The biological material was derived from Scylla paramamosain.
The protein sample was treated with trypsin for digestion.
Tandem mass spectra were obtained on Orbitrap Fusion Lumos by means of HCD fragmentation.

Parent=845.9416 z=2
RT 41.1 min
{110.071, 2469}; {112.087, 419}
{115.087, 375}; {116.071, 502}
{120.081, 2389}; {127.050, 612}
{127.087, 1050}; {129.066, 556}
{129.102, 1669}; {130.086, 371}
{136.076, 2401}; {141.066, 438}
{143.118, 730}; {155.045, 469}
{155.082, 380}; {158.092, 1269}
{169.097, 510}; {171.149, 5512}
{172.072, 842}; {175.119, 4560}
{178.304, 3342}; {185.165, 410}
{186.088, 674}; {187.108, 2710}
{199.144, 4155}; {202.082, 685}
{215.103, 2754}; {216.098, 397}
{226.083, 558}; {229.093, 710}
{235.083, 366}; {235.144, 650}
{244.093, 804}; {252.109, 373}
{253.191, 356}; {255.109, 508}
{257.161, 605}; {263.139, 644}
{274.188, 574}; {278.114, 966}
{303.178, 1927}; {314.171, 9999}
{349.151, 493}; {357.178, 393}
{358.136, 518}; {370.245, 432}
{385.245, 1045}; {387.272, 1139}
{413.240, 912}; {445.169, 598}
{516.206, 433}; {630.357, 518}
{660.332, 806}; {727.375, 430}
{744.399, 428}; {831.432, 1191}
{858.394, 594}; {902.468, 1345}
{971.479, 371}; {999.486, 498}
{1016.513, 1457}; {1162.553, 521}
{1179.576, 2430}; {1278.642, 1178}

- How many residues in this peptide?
  15 residues.

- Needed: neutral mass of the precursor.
  By the relation M = (m/z − 1.00728) × 2, M is 1689.869 Da.

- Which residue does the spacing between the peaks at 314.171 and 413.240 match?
  gap=99.069; residue=valine (V); residue mass=99.068

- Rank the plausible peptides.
  VVDVVYNASNNELVR
Match confidence: 99%
Other contenders: nothing close

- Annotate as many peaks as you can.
  y1 175.119; y2 274.188; y3 387.272; y5 630.357; y6 744.399; y7 831.432; y8 902.468; y9 1016.513; y10 1179.576; y11 1278.642; b2 199.144; b3 314.171; b4 413.240; y1-NH3 158.092; y2-NH3 257.161; y3-NH3 370.245; y6-NH3 727.375; y9-NH3 999.486; y10-NH3 1162.553; a2 171.149; a4 385.245; int NA 186.088; int VD-CO 187.108; int SN 202.082; int VD 215.103; int NE-CO 216.098; int NE-H2O 226.083; int NN 229.093; int VY-CO 235.144; int NE 244.093; int VY 263.139; int YN 278.114; int YNA 349.151; int NEL 357.178; int NNE 358.136; int SNNE 445.169; imm. R-NH3 112.087; imm. Y 136.076